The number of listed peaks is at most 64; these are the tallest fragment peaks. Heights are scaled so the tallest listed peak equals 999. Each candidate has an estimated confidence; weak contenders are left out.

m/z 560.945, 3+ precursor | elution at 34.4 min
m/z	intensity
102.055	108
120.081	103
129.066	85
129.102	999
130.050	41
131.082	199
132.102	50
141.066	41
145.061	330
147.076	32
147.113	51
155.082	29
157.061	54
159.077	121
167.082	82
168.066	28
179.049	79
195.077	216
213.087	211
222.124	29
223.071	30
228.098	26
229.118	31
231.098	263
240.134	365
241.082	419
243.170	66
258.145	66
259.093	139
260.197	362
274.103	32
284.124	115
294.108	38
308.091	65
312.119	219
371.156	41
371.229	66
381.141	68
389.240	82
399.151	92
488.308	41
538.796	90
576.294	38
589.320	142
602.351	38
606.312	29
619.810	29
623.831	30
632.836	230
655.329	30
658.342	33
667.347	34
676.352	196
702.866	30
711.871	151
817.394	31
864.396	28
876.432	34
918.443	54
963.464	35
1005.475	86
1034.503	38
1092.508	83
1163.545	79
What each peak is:
a1 102.055
immonium F 120.081
internal-AS-CO 131.082
y1 132.102
internal-AS-H2O 141.066
internal-AS 159.077
internal-VE 229.118
a2 231.098
internal-EK-H2O 240.134
b2-H2O 241.082
y2-NH3 243.170
internal-EK 258.145
b2 259.093
y2 260.197
b3-H2O 312.119
y3-H2O 371.229
y3 389.240
b4-H2O 399.151
y4 488.308
y9^2 538.796
y10^2 589.320
y5 602.351
y11-H2O^2 623.831
y11^2 632.836
y12-H2O^2 667.347
y12^2 676.352
y13-H2O^2 702.866
y13^2 711.871
Likeliest peptide: EEASSTGRNFNVEKI (99%)
PTMs: none; Molecular formula: C70H113N21O27; Theoretical neutral mass: 1679.8115 Da; Explained intensity: 53%; Bonds covered: 10 of 14; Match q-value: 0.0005; Order not fixed by the main ion series: G7-F10

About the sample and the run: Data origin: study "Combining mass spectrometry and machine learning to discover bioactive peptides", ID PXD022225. The sample is from Mus musculus. Recorded for this sample: material: liver; strain: C57BL/KS; genotype: Lepr db/+; health: lean control; time: age 15 weeks. No protease digestion was performed before the peptides were measured. Acquired with HCD fragmentation.